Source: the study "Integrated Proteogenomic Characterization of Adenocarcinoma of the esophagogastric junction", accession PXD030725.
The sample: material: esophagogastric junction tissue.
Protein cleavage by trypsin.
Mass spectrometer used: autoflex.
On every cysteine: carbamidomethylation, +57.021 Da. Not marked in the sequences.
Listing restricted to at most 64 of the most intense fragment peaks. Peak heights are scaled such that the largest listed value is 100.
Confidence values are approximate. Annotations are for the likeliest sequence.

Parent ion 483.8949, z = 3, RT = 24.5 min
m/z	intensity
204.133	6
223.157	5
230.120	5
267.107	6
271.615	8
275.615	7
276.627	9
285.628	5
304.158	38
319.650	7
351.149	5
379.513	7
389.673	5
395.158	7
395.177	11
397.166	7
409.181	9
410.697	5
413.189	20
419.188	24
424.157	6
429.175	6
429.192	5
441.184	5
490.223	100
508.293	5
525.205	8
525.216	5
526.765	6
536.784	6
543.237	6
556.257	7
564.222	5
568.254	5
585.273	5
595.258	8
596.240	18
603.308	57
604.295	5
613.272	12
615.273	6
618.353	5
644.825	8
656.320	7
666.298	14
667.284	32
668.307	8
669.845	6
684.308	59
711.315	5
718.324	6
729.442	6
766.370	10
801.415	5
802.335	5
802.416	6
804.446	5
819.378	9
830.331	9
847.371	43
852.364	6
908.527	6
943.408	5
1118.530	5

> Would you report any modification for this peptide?
No modification to report.

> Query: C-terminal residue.
Arginine (R)

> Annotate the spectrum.
y2 (304.158), y3 (419.188), y4 (490.223), y5 (603.308), y6 (766.370), b3 (413.189), b5 (613.272), b6 (684.308), b7 (847.371), y7-NH3²⁺ (410.697), b3-H2O (395.177), b4-NH3 (525.205), b5-H2O (595.258), b5-NH3 (596.240), b6-H2O (666.298), b6-NH3 (667.284), a5 (585.273), a7 (819.378), internal-HE (267.107), internal-HEAA (409.181)

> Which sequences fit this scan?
{"QFHEAAYLADER": 0.99}

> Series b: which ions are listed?
b3, b5, b6 and b7.

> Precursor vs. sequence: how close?
The calculated m/z equals 483.8968; accordingly, the error equals -3.8 ppm.

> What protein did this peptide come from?
Anion exchange protein 2 (SLC4A2, P04920), residues 584 to 595.

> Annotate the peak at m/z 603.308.
The peak at m/z 603.308 is the ion y5, which here means the last 5 residues (LADER), charge 1+.